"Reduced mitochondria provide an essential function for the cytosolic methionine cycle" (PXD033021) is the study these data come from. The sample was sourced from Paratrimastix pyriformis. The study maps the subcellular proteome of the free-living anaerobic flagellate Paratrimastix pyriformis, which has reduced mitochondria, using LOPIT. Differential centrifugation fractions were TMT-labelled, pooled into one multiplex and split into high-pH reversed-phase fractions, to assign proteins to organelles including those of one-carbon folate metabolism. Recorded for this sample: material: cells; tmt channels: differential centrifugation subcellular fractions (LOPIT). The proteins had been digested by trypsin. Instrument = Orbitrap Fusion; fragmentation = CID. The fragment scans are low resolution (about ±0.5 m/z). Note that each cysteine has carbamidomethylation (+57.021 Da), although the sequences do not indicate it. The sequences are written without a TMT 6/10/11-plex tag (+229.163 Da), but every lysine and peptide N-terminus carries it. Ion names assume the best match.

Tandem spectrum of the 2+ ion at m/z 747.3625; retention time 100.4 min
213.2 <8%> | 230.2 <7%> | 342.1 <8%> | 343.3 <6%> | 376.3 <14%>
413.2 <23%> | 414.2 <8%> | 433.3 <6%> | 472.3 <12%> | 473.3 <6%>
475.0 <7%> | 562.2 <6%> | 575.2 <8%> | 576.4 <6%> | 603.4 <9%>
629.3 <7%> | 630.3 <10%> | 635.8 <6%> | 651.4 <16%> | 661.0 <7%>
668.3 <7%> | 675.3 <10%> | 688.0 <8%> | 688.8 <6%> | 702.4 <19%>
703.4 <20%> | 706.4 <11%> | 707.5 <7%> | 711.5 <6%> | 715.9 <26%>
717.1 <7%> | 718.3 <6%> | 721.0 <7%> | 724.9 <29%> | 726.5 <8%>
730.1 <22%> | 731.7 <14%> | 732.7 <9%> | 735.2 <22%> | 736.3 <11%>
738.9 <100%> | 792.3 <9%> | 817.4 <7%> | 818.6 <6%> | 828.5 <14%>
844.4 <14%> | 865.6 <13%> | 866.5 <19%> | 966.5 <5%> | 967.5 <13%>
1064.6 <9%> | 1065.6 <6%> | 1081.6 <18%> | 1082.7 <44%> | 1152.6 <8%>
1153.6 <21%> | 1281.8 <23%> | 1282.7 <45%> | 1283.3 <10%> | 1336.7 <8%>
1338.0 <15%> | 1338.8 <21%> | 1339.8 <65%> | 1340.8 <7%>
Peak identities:
213.2	y2 +GH
342.1	y3 +E
413.2	y4 +A
629.3	y6 +TD
792.3	y7 +Y
472.3	b2 +LE
603.4	b3 +M
702.4	b4 +V
865.6	b5 +Y
966.5	b6 +T
1081.6	b7 +D
1152.6	b8 +A
1281.8	b9 +E
1338.8	b10 +G
575.2	a3
414.2	y4+i
Candidates:
#1 LEMVYTDAEGH: 0.99
Calculated mass: 1492.7071 Da | Precursor error: +2.2 ppm | Cleavages seen: 9 of 10 | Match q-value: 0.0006 | Measured neutral mass: 1492.710 Da | Cleavage: one end was not made by the enzyme | Residues whose order the peaks leave open: L1-E2